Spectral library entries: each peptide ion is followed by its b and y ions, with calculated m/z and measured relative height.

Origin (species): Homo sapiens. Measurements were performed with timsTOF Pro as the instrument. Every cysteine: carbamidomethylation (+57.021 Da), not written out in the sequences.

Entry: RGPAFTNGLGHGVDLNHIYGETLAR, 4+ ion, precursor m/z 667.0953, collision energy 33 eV
214.130 7 b(2)
315.672 40 b(6)^2
359.240 23 y(3)
382.220 20 b(4)
401.204 25 b(8)^2
460.288 42 y(4)
486.257 29 b(10)^2
529.288 19 b(5)
530.283 37 y(9)^2
554.786 8 b(11)^2
583.297 100 b(12)^2
589.330 66 y(5)
630.336 31 b(6)
632.831 28 b(13)^2
643.846 53 y(11)^2
646.352 82 y(6)
690.344 87 b(14)^2
744.379 7 b(7)
746.886 50 b(15)^2
779.405 6 y(14)^2
801.400 23 b(8)
803.908 85 b(16)^2
809.415 72 y(7)
847.934 14 y(15)^2
872.437 18 b(17)^2
876.445 21 y(16)^2
914.484 35 b(9)
922.499 45 y(8)
932.987 26 y(17)^2
961.498 6 y(18)^2
971.506 27 b(10)
1018.519 14 y(19)^2
1069.043 21 y(20)^2
1108.565 25 b(11)

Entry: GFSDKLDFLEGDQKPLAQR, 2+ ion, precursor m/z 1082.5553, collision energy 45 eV
374.215 64 y(3)
407.156 28 b(4)
535.251 55 b(5)
584.352 100 y(5)
648.335 86 b(6)
712.446 71 y(6)
763.362 94 b(7)
840.505 51 y(7)
910.430 28 b(8)
955.532 29 y(8)
1012.553 13 y(9)
1023.515 53 b(9)
1152.557 28 b(10)
1324.606 13 b(12)
1580.759 49 b(14)

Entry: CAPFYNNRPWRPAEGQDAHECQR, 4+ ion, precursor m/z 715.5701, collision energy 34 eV
232.075 48 b(2)
303.178 26 y(2)
329.128 62 b(3)
365.158 77 y(5)^2
400.677 99 y(6)^2
458.191 67 y(7)^2
463.208 61 y(3)
592.251 97 y(4)
615.252 62 y(10)^2
699.297 75 y(12)^2
729.310 100 y(5)
800.347 13 y(6)
915.374 23 y(7)
972.950 67 b(16)^2
1030.463 57 b(17)^2

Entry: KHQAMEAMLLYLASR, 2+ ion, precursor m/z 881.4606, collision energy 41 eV
333.188 100 y(3)
394.220 13 b(3)
465.257 58 b(4)
596.297 13 b(5)
609.336 43 y(5)
796.377 96 b(7)
1037.581 27 y(9)
1297.664 65 y(11)

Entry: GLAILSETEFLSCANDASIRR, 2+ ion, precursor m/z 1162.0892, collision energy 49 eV
331.220 100 y(2)
602.373 48 y(5)
914.483 30 b(9)
1061.551 14 b(10)
1261.667 35 b(12)
1538.738 18 y(13)

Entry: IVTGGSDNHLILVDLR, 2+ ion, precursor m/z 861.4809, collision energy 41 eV
288.203 87 y(2)
403.230 46 y(3)
502.298 71 y(4)
615.382 100 y(5)
630.309 87 b(7)
728.466 44 y(6)
841.551 42 y(7)
881.411 19 b(9)
994.495 88 b(10)
1107.579 19 b(11)
1509.802 83 y(14)

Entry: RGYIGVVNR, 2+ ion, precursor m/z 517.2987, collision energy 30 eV
377.193 69 b(3)
490.277 24 b(4)
544.320 100 y(5)
547.299 73 b(5)
646.367 80 b(6)
657.404 40 y(6)
745.436 62 b(7)
820.468 34 y(7)
859.478 49 b(8)
877.489 39 y(8)

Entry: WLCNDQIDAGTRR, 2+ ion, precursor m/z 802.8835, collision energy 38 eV
460.201 51 b(3)
489.289 96 y(4)
560.326 100 y(5)
689.271 45 b(5)
788.437 30 y(7)
817.330 45 b(6)
916.496 23 y(8)
930.414 23 b(7)
1045.441 64 b(8)

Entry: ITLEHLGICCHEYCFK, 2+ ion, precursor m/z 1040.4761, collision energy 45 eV
454.212 14 y(3)
457.266 79 b(4)
594.325 77 b(5)
617.275 60 y(4)
707.409 100 b(6)
746.318 26 y(5)
764.430 28 b(7)
877.514 28 b(8)
1037.545 14 b(9)
1043.407 12 y(7)
1373.544 26 y(10)
1623.687 62 y(12)